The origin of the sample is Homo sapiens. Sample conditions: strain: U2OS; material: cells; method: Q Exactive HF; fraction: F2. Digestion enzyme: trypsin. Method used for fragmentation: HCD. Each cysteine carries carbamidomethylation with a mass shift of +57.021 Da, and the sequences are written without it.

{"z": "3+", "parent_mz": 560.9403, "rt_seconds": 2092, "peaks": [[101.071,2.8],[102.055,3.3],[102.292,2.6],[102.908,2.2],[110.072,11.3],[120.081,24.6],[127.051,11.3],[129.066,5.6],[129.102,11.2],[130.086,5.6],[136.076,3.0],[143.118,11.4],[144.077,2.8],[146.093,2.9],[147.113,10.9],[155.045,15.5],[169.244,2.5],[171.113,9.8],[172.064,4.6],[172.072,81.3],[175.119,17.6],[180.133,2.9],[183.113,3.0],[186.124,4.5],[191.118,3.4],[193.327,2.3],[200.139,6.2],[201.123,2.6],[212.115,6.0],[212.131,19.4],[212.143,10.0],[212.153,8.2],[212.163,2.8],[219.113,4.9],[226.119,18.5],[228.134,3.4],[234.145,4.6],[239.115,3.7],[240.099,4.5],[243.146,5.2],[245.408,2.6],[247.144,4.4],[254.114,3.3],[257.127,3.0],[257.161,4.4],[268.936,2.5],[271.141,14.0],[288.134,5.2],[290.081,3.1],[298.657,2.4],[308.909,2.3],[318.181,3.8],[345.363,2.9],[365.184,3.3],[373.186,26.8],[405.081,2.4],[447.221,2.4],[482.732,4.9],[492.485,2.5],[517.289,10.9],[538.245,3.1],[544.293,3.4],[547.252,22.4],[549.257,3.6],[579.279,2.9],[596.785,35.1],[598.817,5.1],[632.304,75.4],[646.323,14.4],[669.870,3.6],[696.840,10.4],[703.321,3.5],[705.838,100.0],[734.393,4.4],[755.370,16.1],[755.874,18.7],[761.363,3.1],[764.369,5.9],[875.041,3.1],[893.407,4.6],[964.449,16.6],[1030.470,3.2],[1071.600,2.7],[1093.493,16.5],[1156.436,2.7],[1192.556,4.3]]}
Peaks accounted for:
y1 147.113
y2 234.145
y3 365.184
y6 764.369
y7 893.407
y8 964.449
y8(2+) 482.732
y9 1093.493
y9(2+) 547.252
y10 1192.556
y10(2+) 596.785
y11(2+) 632.304
y12(2+) 705.838
y13(2+) 755.370
b2 172.072
b3 271.141
y1-18 129.102
y1-17 130.086
y9-18(2+) 538.245
y12-18(2+) 696.840
b2-17 155.045
b3-17 254.114
a2 144.077
a3 243.146
int AV-28 143.118
int AV 171.113
int FA-28 191.118
int FA 219.113
int VF 247.144
int VFA 318.181
int FAVE 447.221
E immonium 102.055
F immonium 120.081
y13(2+) iso1 755.874
Rank 1: GNVFAVEAENREMSK
Est. probability: 99%
Modified residues: none
Molecular formula: C70H113N21O25S
Share of listed intensity explained: 66%
Protein match: 3'-5' RNA helicase YTHDC2 (YTHDC2, Q9H6S0)
Position in protein: 151-165
Organism: Homo sapiens
Measured neutral mass: 1679.799 Da
Residues the ladder does not order: G1-N2, N10-E12